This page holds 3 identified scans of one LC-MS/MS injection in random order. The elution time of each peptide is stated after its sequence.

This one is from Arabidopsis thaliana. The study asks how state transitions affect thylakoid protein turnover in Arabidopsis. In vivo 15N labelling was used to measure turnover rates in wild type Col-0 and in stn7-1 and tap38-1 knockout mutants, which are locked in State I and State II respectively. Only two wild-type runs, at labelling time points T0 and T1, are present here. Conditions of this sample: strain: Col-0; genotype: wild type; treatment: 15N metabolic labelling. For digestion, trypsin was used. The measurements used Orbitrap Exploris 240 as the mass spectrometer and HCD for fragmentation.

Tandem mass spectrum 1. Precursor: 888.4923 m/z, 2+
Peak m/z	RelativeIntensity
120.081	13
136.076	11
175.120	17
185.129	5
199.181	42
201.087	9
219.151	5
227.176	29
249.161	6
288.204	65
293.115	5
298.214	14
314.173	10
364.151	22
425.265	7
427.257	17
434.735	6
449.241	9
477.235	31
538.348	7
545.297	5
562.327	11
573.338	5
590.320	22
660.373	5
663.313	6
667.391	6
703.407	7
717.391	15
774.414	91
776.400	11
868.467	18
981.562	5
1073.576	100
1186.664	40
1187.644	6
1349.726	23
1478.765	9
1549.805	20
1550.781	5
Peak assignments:
- 175.120: y1 +R
- 288.204: y2 +L
- 573.338: y5 +GID
- 660.373: y6 +S
- 717.391: y7 +G
- 774.414: y8 +G
- 1073.576: y10 +WI
- 1186.664: y11 +I
- 1349.726: y12 +Y
- 1478.765: y13 +E
- 1549.805: y14 +A
- 227.176: b2 +II
- 298.214: b3 +A
- 427.257: b4 +E
- 590.320: b5 +Y
- 703.407: b6 +I
- 199.181: a2
- 562.327: a5
- 185.129: internal IA
- 201.087: internal AE
- 293.115: internal EY
- 314.173: internal IAE
- 364.151: internal AEY
- 477.235: internal IAEY
- 136.076: immonium Y
Ranking:
* IIAEYIWIGGSGIDLR [99%]
RT (min): 77.1

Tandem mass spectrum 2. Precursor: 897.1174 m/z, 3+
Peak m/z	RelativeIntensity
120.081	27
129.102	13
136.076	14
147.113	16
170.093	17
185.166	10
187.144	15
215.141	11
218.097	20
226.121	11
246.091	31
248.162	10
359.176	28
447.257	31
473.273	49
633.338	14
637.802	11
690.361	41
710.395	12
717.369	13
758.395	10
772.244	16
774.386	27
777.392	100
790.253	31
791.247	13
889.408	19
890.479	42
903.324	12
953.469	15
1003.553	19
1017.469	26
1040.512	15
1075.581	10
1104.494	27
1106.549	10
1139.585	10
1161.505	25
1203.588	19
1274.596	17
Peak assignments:
- 147.113: y1 +K
- 248.162: y2 +T
- 473.273: y4 +PQ
- 717.369: y6 +PM[+15.9949]
- 774.386: y7 +G
- 889.408: y8 +D
- 1017.469: y10 +GA
- 1104.494: y11 +S
- 1203.588: y12 +V
- 246.091: b2 +NM
- 359.176: b3 +I
- 1161.505: b12
- 1274.596: b13 +I
- 129.102: y1-H2O
- 953.469: y10-CH4SO
- 1106.549: y23-H2O++
- 218.097: a2
Ranking:
* NMITGAAQMDGAILVVSGADGPM[+15.9949]PQTK [90%]
RT (min): 65.9

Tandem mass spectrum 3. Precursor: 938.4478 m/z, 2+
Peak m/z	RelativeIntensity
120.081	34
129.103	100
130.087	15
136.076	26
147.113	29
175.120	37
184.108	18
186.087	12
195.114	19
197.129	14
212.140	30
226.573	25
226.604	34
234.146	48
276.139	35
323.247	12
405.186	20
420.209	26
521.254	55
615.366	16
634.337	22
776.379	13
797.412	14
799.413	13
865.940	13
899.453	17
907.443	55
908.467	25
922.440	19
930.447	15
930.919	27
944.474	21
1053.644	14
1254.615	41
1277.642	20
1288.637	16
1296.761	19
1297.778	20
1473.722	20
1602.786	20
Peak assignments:
- 147.113: y1 +K
- 234.146: y2 +S
- 420.209: y4 +GE
- 521.254: y5 +T
- 634.337: y6 +I
- 797.412: y7 +Y
- 944.474: y8 +F
- 276.139: b2 +M[+15.9949]K
- 405.186: b3 +E
- 129.103: y1-H2O
- 130.087: y1-NH3
- 212.140: b2-CH4SO
- 120.081: immonium F
- 136.076: immonium Y
Ranking:
* M[+15.9949]KEGQNDIFYITGESK [99%]
RT (min): 33.0